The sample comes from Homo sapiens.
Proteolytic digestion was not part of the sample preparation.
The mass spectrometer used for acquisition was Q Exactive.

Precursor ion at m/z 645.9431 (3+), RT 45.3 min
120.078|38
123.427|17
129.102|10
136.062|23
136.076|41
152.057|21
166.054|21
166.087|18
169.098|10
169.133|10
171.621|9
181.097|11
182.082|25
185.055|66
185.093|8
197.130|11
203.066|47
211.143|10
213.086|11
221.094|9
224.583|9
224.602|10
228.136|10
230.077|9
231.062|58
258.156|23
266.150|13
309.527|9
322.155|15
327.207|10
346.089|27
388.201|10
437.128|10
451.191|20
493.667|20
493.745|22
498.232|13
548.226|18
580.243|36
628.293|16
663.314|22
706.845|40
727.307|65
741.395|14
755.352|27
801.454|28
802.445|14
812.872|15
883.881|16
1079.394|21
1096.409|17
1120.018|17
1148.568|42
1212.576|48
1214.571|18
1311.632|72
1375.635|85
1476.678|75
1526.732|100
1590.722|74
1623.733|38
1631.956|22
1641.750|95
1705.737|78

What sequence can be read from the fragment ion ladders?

The 3+ precursor at m/z 645.9431 corresponds to a neutral mass of 1934.807 Da.

y ladder (C-terminus first), start = water + proton (19.018):
y2 322.155: +303.137 = possibly M(+15.99) + R
y3 451.191: +129.036 = E
y4 580.243: +129.052 = E
y5 727.307: +147.064 = F
y? 1212.576: +485.269 = a gap (residues unknown)
y? 1375.635: +163.059 = Y
y? 1476.678: +101.043 = T
y? 1590.722: +114.044 = N
y? 1705.737: +115.015 = D
Step from the final y ion to the whole peptide (MH+): 230.08 = possibly E + T

We read the b series from the N-terminus, starting from a proton (1.007):
b2 231.062: +230.055 = maybe D + D
b3 346.089: +115.027 = D
b? 1096.409: +750.320 = a gap (residues unknown)

The complement of y 1212.576 lies 372.16 from b 1096.409: maybe W + W
The complement of y 727.307 lies 113.11 from b 1096.409: L/I

Together the steps give {230.055}DNTY{372.16}LFEE{303.137}, with each open stretch written as its mass. Read L as L or I.

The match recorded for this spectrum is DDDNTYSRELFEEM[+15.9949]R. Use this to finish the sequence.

230.055 = DD (calculated 230.054)
372.16 = SRE (calculated 372.176)
303.137 = M[+15.9949]R (calculated 303.137)
Calculated mass 1934.795 Da; observed 1934.807 Da.

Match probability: 99%
Identified fragments: imm(F) (120.078), imm(Y) (136.076), a2 (203.066), int DN (230.077), b2 (231.062), y2-64 (258.156), y2 (322.155), b3 (346.089), y3 (451.191), y4 (580.243), y5-64 (663.314), y5 (727.307), b9-17 (1079.394), b9 (1096.409), y9-64 (1148.568), y9 (1212.576), y10-64 (1311.632), y10 (1375.635), y11 (1476.678), y12-64 (1526.732), y12 (1590.722), y13-64 (1641.750), y13 (1705.737)